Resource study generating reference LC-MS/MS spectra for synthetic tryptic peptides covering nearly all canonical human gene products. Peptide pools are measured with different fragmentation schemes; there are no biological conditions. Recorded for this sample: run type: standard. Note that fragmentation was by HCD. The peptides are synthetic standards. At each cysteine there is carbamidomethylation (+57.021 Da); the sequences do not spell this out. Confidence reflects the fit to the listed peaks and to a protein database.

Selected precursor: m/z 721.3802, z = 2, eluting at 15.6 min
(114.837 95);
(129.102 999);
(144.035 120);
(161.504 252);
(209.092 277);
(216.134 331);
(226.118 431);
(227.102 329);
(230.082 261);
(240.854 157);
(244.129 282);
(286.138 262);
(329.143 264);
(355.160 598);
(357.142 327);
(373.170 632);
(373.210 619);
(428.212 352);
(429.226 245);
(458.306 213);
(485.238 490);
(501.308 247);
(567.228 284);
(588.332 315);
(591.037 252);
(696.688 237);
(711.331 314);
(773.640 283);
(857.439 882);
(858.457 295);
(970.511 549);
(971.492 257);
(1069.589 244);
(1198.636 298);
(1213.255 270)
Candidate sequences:
* DKEVLGPDSKPEK (0.99)
Modifications: none
Elemental formula: C62H104N16O23
Calculated mass: 1440.7460 Da
Mass error: -0.1 ppm
Intensity explained: 63%
Precursor neutral mass: 1440.746 Da
Order taken from the database: D1-K2, G6-D8, P11-K13
Fragment assignments:
* 129.102 = y1-H2O
* 216.134 = a2
* 226.118 = b2-H2O
* 227.102 = b2-NH3
* 244.129 = b2
* 355.160 = b3-H2O
* 357.142 = internal GPDS
* 373.170 = b3
* 373.210 = y3
* 428.212 = internal PDSK
* 429.226 = y8 2+
* 501.308 = y4
* 588.332 = y5
* 857.439 = y8
* 970.511 = y9
* 1069.589 = y10
* 1198.636 = y11